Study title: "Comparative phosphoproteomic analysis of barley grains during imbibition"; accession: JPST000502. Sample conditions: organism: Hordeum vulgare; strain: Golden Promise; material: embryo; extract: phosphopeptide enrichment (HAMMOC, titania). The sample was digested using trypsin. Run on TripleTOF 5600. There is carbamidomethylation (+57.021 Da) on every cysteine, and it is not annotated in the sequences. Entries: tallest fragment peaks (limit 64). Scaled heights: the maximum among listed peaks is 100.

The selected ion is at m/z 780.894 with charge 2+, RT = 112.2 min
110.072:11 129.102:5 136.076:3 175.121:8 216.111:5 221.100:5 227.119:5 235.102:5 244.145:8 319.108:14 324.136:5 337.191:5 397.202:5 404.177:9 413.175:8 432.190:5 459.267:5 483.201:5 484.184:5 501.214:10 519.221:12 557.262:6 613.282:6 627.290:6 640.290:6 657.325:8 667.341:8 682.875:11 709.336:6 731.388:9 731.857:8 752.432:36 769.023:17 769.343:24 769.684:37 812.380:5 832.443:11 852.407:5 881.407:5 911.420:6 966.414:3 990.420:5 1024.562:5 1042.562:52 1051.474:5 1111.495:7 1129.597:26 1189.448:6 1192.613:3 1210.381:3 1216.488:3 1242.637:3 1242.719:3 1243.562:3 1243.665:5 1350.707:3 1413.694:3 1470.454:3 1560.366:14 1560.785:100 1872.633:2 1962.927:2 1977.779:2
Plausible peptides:
  M[+15.9949]GNLSPLTGSQGQVR | very high
Modifications: oxidation on M1; Share of listed intensity explained: 43%; Bond coverage: 7 of 14; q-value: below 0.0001; Neutral mass: 1559.773 Da
Ions assigned: {"175.12": "y1", "319.11": "b3", "432.19": "b4", "459.27": "y4", "501.21": "b5-H2O", "519.22": "b5", "657.33": "y6-NH3", "731.39": "y7", "832.44": "y8", "1024.56": "y10-H2O", "1042.56": "y10", "1129.60": "y11", "1560.79": "precursor"}